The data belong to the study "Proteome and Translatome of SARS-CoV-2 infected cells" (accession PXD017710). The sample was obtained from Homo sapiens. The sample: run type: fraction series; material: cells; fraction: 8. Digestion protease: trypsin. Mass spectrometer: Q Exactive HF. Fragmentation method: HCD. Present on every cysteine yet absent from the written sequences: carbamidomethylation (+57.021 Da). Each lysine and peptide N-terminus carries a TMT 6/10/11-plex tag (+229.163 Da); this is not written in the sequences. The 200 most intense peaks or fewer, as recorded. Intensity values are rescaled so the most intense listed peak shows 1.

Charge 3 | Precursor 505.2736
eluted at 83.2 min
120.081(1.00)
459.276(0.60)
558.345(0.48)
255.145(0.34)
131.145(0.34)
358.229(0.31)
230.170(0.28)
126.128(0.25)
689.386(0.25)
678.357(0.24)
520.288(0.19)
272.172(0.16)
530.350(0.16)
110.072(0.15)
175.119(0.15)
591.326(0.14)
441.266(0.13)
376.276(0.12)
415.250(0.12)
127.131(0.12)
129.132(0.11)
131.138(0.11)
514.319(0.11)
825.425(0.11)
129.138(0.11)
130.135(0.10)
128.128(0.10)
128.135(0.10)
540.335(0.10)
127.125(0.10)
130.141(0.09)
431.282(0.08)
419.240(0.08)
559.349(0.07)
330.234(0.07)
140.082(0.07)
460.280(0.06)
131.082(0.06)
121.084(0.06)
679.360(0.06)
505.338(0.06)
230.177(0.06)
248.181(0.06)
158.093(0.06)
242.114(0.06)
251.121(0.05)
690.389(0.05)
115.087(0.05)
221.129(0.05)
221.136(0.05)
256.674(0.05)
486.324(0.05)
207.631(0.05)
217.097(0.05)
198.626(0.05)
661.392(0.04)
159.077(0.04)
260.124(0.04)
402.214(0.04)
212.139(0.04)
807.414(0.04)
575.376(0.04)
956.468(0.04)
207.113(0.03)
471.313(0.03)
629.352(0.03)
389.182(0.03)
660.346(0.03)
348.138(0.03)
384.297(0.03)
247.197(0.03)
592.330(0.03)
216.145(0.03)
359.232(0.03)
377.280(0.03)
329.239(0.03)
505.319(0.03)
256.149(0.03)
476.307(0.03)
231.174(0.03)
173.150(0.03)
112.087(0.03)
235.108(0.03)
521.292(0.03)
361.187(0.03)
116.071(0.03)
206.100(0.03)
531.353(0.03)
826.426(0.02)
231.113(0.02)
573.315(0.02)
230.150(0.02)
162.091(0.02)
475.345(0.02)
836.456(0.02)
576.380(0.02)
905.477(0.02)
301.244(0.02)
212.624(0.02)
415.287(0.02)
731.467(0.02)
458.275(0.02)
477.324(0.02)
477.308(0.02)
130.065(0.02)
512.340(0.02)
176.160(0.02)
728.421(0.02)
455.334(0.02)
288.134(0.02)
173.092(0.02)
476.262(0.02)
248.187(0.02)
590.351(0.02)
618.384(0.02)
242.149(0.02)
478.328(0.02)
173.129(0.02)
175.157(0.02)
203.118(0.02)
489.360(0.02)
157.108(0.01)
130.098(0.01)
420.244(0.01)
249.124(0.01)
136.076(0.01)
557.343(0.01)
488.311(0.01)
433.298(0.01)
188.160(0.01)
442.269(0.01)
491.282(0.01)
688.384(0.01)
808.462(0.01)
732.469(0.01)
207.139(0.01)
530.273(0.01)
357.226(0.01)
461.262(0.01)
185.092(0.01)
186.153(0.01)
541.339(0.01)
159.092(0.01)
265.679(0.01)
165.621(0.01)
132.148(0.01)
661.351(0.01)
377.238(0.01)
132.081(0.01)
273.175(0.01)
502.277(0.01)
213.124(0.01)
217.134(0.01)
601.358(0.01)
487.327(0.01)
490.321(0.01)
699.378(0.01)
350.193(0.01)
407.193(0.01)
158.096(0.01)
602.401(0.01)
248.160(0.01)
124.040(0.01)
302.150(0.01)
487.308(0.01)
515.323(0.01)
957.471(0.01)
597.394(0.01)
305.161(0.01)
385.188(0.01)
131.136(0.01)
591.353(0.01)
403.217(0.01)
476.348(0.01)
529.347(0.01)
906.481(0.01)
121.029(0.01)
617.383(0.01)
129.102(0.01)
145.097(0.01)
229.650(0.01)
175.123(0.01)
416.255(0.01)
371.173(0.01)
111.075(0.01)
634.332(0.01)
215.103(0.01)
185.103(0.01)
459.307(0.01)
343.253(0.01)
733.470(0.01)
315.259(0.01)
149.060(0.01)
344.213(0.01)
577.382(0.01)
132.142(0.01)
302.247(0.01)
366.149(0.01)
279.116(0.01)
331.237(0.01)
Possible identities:
#1 QTVMFSATFPR (99%)
Mods: only the fixed ones; Chemical formula: C66[13C]4H109N16[15N]O18S; Calculated monoisotopic mass: 1512.7962 Da; Mass error: +1.8 ppm; Share of listed intensity explained: 75%; Precursor neutral mass: 1512.799 Da
Marked peaks:
mz,ion
112.087,imm. R-NH3
120.081,imm. F
121.084,imm. F iso1
126.128,reporter ion
127.125,reporter ion
127.131,reporter ion
128.128,reporter ion
128.135,reporter ion
129.132,reporter ion
129.138,reporter ion
130.135,reporter ion
130.141,reporter ion
131.082,SA-CO internal
131.136,reporter ion
131.138,reporter ion
131.145,reporter ion
132.142,reporter ion iso1
132.148,reporter ion iso1
145.097,AT-CO internal
157.108,y(1)-H2O+
158.093,y(1)-NH3+
159.077,SA internal
173.092,AT internal
175.119,y(1)+
207.113,FS-CO internal
217.097,FS-H2O internal
221.129,TF-CO internal
230.170,intact tag
231.113,TF-H2O internal
231.174,intact tag iso1
235.108,FS internal
242.114,SAT-H2O internal
249.124,TF internal
251.121,MF-CO internal
255.145,y(2)-NH3+
256.149,y(2)-NH3+ iso1
260.124,SAT internal
272.172,y(2)+
273.175,y(2)+ iso1
279.116,MF internal
330.234,a(1)+
331.237,a(1)+ iso1
348.138,MFS-H2O internal
358.229,b(1)+
359.232,b(1)+ iso1
366.149,MFS internal
402.214,y(3)-NH3+
403.217,y(3)-NH3+ iso1
407.193,FSAT internal
419.240,y(3)+
420.244,y(3)+ iso1
431.282,a(2)+
441.266,b(2)-H2O+
442.269,b(2)-H2O+ iso1
459.276,b(2)+
460.280,b(2)+ iso1
502.277,y(4)-H2O+
520.288,y(4)+
521.292,y(4)+ iso1
530.350,a(3)+
531.353,a(3)+ iso1
540.335,b(3)-H2O+
541.339,b(3)-H2O+ iso1
558.345,b(3)+
559.349,b(3)+ iso1
573.315,y(5)-H2O+
591.326,y(5)+
592.330,y(5)+ iso1
660.346,y(6)-H2O+
661.351,y(6)-H2O+ iso1
661.392,a(4)+
678.357,y(6)+
679.360,y(6)+ iso1
689.386,b(4)+
690.389,b(4)+ iso1
807.414,y(7)-H2O+
808.462,a(5)+
825.425,y(7)+
826.426,y(7)+ iso1
836.456,b(5)+
905.477,b(6)-H2O+
906.481,b(6)-H2O+ iso1
956.468,y(8)+
957.471,y(8)+ iso1